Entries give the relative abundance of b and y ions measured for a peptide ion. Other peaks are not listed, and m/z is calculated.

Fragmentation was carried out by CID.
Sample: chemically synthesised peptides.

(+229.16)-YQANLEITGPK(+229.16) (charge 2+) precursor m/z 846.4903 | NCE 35
(372.744 1) (y5^2)
(376.276 29) (y1)
(393.234 32) (b1)
(473.328 62) (y2)
(493.808 10) (y7^2)
(521.292 45) (b2)
(530.350 77) (y3)
(586.348 2) (y9^2)
(592.329 25) (b3)
(631.398 100) (y4)
(706.372 49) (b4)
(744.482 68) (y5)
(819.456 44) (b5)
(873.524 42) (y6)
(948.499 100) (b6)
(986.608 25) (y7)
(1061.583 56) (b7)
(1100.651 30) (y8)
(1162.631 40) (b8)
(1171.688 32) (y9)
(1219.652 22) (b9)
(1299.747 18) (y10)
(1316.705 4) (b10)

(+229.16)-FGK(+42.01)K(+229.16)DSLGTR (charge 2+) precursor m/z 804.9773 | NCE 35
(333.188 2) (y3)
(377.239 5) (b1)
(434.260 1) (b2)
(446.272 2) (y4)
(503.298 3) (y7^2)
(533.304 96) (y5)
(538.829 16) (b5^2)
(582.345 9) (b6^2)
(588.351 2) (y8^2)
(604.366 3) (b3)
(616.862 6) (y9^2)
(638.887 5) (b7^2)
(648.331 6) (y6)
(667.398 5) (b8^2)
(717.922 10) (b9^2)
(961.624 6) (b4)
(1005.589 5) (y7)
(1076.651 100) (b5)
(1163.682 3) (b6)
(1175.695 2) (y8)
(1232.716 11) (y9)
(1276.767 2) (b7)
(1333.788 2) (b8)
(1434.836 9) (b9)

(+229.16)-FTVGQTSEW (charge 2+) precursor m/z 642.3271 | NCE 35
(205.097 20) (y1)
(334.140 7) (y2)
(377.239 4) (b1)
(421.172 10) (y3)
(478.286 12) (b2)
(522.219 49) (y4)
(577.355 28) (b3)
(650.278 1) (y5)
(707.299 20) (y6)
(762.435 32) (b5)
(806.368 8) (y7)
(863.482 32) (b6)
(907.416 7) (y8)
(950.514 28) (b7)
(1079.557 100) (b8)